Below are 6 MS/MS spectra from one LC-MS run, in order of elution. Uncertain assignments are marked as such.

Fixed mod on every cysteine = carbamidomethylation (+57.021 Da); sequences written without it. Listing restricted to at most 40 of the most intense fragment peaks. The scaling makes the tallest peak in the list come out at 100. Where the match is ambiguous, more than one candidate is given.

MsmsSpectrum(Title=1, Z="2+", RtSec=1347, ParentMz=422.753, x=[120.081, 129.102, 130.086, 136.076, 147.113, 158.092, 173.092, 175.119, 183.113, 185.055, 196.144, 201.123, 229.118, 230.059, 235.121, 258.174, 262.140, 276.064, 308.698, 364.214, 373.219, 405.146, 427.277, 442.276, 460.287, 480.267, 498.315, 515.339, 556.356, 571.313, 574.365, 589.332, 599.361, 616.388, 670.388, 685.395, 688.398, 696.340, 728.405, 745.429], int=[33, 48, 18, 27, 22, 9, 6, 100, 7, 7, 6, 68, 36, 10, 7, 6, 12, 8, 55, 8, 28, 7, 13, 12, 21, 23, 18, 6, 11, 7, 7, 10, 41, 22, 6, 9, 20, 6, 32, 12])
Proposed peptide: VETALRR
Conf.: 95%
Close rivals: n/a
Bonds covered: 4 of 6; From protein: Citrate lyase acyl carrier protein (citD, Q73M76); Position in protein: 77-83
Marked peaks: 175.119 is y1; 201.123 is a2; 308.698 is y5^2; 599.361 is y5-NH3; 229.118 is b2; 728.405 is y6-NH3; 373.219 is y6^2; 616.388 is y5; 498.315 is y4-NH3; 427.277 is y3-NH3; 442.276 is int. TALR; 745.429 is y6; 158.092 is y1-NH3; 364.214 is y6-H2O^2; 515.339 is y4; 670.388 is b6; 173.092 is int. TA; 258.174 is y4^2

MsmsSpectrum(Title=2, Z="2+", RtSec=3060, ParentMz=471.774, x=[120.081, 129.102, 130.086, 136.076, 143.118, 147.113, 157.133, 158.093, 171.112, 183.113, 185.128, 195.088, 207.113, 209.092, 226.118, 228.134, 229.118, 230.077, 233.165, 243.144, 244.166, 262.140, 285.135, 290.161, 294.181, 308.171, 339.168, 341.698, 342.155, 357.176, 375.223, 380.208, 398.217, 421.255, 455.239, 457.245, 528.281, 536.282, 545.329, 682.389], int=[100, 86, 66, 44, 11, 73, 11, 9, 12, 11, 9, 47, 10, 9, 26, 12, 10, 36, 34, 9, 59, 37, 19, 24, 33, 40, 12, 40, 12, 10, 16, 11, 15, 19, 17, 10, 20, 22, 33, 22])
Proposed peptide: LFHGILDK
Conf.: 99%
Close rivals: n/a
Bonds covered: 6 of 7; From protein: Long-chain-fatty-acid--CoA ligase, putative (TDE_0942, Q73P57); Position in protein: 325-332
Marked peaks: 120.081 is imm(F); 129.102 is y1-H2O; 147.113 is y1; 130.086 is y1-NH3; 195.088 is int. HG; 341.698 is y6^2; 308.171 is int. HGI; 262.140 is y2; 233.165 is a2; 545.329 is y5; 682.389 is y6; 421.255 is int. HGIL; 285.135 is int. FH; 455.239 is b4; 375.223 is y3; 398.217 is b3; 342.155 is int. FHG; 171.112 is int. GI; 143.118 is int. GI-CO; 380.208 is b3-H2O; 229.118 is int. LD

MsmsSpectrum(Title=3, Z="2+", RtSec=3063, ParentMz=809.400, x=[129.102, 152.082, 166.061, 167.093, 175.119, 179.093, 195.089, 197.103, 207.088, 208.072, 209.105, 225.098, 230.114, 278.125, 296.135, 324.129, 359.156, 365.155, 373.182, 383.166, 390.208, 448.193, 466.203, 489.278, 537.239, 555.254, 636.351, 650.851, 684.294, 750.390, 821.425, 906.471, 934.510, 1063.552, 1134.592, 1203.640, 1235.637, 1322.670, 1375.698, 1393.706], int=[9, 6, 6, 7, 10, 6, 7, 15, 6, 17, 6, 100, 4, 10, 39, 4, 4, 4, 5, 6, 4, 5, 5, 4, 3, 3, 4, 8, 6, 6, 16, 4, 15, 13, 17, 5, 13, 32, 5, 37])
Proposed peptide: SHASTAEIANFVNTR
Conf.: 99%
Close rivals: n/a
Bonds covered: 12 of 14; From protein: Phosphoglycerate kinase (pgk, P62421); Position in protein: 174-188
Marked peaks: 225.098 is b2; 296.135 is b3; 1393.706 is y13; 1322.670 is y12; 1134.592 is y10; 821.425 is y7; 934.510 is y8; 197.103 is a2; 1063.552 is y9; 1235.637 is y11; 278.125 is b3-H2O; 175.119 is y1; 750.390 is y6; 383.166 is b4; 207.088 is b2-H2O; 209.105 is int. HA; 684.294 is b7; 373.182 is y3-NH3; 1375.698 is y13-H2O; 466.203 is b5-H2O; 489.278 is y4; 365.155 is b4-H2O; 390.208 is y3; 636.351 is y5; 537.239 is b6-H2O; 555.254 is b6

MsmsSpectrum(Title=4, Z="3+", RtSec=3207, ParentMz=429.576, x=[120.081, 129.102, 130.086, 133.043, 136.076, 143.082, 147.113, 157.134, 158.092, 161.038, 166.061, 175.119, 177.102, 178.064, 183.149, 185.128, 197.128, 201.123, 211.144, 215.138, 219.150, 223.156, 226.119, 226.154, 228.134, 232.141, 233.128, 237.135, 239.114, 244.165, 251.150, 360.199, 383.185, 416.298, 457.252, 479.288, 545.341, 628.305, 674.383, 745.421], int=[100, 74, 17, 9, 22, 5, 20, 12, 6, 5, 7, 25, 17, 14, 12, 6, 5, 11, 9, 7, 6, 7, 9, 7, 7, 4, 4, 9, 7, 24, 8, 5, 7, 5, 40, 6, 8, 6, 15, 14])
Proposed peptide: STTHLYINLPK
Conf.: 60%
Close rivals: n/a
Marked peaks: 129.102 is y1-H2O; 244.165 is y2; 136.076 is imm(Y); 147.113 is y1; 130.086 is y1-NH3; 226.154 is y2-H2O

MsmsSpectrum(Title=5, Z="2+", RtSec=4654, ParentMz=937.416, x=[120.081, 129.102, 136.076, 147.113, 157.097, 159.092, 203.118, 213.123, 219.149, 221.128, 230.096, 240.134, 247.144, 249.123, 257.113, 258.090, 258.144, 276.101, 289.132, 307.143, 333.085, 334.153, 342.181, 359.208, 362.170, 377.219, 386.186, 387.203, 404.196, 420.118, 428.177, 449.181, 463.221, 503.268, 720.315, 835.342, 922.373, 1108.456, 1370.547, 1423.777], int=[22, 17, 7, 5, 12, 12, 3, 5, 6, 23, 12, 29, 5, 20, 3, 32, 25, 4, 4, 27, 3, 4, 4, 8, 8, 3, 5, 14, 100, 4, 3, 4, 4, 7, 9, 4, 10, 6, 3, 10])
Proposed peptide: GVTFVDFWSDGCVPCK
Conf.: 99%
Close rivals: n/a
Bonds covered: 11 of 15; From protein: Thioredoxin (trxA, Q73PQ3); Position in protein: 18-33
Marked peaks: 404.196 is y3; 258.090 is int. PC; 240.134 is b3-H2O; 307.143 is y2; 258.144 is b3; 221.128 is int. TF-CO; 120.081 is imm(F); 249.123 is int. TF; 129.102 is a2; 387.203 is b4-H2O; 157.097 is b2; 159.092 is imm(W); 230.096 is int. PC-CO; 922.373 is y8; 720.315 is y6; 362.170 is int. FVD; 503.268 is y4; 219.149 is int. FV-CO; 1108.456 is y9; 247.144 is int. FV; 386.186 is y3-H2O; 147.113 is y1; 289.132 is y2-H2O; 835.342 is y7; 463.221 is int. TFVD; 334.153 is int. FW; 449.181 is int. DFW; 420.118 is int. SDGC; 1370.547 is y11; 333.085 is int. DGC

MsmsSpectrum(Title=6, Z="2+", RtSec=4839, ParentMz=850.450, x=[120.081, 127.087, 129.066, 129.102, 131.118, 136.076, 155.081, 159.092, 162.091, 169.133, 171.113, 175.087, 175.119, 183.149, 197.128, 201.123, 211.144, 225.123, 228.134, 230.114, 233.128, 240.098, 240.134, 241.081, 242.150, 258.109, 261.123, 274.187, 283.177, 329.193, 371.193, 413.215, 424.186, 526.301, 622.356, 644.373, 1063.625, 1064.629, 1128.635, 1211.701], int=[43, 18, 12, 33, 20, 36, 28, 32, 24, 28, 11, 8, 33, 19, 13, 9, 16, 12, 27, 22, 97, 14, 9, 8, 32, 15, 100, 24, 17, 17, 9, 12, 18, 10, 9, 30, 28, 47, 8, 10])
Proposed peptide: LGGMMTAGLFVGSFLAK
Conf.: 60%
Close rivals: n/a
Marked peaks: 120.081 is imm(F); 129.102 is y1-H2O; 228.134 is b3; 171.113 is b2; 622.356 is y6; 201.123 is y2-NH3

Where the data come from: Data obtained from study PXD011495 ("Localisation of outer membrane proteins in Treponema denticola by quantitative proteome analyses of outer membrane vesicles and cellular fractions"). Source species: Treponema denticola ATCC 35405. The sample: strain: ATCC 35405. Proteins were cut into peptides with trypsin. The data come from Q Exactive.